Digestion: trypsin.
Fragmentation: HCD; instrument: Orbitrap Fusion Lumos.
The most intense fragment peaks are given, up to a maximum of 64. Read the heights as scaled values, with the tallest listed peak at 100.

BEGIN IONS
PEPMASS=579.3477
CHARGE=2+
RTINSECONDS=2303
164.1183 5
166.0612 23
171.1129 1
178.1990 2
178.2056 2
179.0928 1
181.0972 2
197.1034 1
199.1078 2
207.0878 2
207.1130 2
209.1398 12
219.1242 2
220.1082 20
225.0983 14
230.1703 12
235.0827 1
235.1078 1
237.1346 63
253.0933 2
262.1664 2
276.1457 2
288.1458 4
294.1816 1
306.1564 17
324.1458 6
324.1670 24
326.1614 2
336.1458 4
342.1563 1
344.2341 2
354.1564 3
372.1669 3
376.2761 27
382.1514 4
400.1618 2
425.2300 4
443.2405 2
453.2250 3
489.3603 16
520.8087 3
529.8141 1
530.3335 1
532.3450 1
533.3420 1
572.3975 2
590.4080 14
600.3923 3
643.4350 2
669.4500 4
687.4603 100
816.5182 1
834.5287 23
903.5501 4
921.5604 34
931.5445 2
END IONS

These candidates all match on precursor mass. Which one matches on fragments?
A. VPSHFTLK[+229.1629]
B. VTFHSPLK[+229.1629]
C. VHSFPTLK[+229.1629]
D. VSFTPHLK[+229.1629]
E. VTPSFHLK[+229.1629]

VHSFPTLK[+229.1629], option C. b and y ions matched in the spectrum: 4 for A, 3 for B, 10 for C, 3 for D and 3 for E.

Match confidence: 99%
Peak labels: 376.2761 = y1 +K[+229.1629], 489.3603 = y2 +L, 590.4080 = y3 +T, 687.4603 = y4 +P, 344.2341 = y4++, 834.5287 = y5 +F, 921.5604 = y6 +S, 529.8141 = y7++ +H, 237.1346 = b2 +VH, 324.1670 = b3 +S, 572.3975 = y3-H2O, 669.4500 = y4-H2O, 816.5182 = y5-H2O, 903.5501 = y6-H2O, 520.8087 = y7-H2O++, 219.1242 = b2-H2O, 306.1564 = b3-H2O, 453.2250 = b4-H2O, 209.1398 = a2, 171.1129 = internal PT-CO, 181.0972 = internal PT-H2O, 197.1034 = internal HS-CO, 199.1078 = internal PT, 207.0878 = internal HS-H2O, 207.1130 = internal SF-CO, 225.0983 = internal HS, 235.1078 = internal SF, 354.1564 = internal HSF-H2O, 372.1669 = internal HSF, 230.1703 = cleaved tag